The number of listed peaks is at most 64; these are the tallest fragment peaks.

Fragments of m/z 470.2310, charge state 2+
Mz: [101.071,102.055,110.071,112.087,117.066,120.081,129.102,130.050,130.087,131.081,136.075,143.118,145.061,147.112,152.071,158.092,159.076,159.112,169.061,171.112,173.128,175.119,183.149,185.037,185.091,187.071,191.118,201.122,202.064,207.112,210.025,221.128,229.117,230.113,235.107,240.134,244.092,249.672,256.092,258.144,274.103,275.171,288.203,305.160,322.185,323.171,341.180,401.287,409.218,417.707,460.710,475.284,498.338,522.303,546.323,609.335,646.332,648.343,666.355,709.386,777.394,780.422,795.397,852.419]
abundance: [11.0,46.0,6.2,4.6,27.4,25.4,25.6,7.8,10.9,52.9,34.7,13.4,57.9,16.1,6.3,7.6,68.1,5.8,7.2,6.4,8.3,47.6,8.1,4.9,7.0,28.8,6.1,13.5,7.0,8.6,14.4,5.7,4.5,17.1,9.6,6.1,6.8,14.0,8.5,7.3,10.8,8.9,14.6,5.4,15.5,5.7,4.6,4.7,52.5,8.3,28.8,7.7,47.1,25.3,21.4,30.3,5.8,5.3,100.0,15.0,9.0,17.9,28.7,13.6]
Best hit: SGEGSLSFR (confidence 0.99)
Modified residues: none | Theoretical neutral mass: 938.4458 Da | Precursor error: +1.8 ppm | Share of listed intensity explained: 60% | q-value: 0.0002 | Order not fixed by the main ion series: none
Peak annotations: 175.12 y1 | 322.19 y2 | 409.22 y3 | 522.30 y4 | 609.34 y5 | 666.36 y6 | 795.40 y7 | 852.42 y8 | 145.06 b2 | 274.10 b3 | 158.09 y1-NH3 | 305.16 y2-NH3 | 648.34 y6-H2O | 777.39 y7-H2O | 417.71 y8-H2O++ | 256.09 b3-H2O | 117.07 a2 | 159.08 internal GE-CO | 169.06 internal GE-H2O | 173.13 internal SL-CO | 187.07 internal GE | 201.12 internal SL | 207.11 internal SF-CO | 235.11 internal SF | 240.13 internal GSL-H2O | 244.09 internal GEG | 258.14 internal GSL | 102.06 imm. E | 112.09 imm. R-NH3 | 120.08 imm. F

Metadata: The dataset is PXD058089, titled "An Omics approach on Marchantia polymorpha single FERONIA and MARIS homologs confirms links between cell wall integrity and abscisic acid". Organism: Marchantia polymorpha. Experimental condition: run type: fraction series; material: thallus with rhizoids; pooled conditions: Tak-1, Tak-2, Mpfer-1, Mpmri-1; extract: strong cation exchange fractionation; fraction: SCX fraction 7. Enzyme: trypsin. Acquisition details: instrument Q Exactive Plus, fragmentation HCD.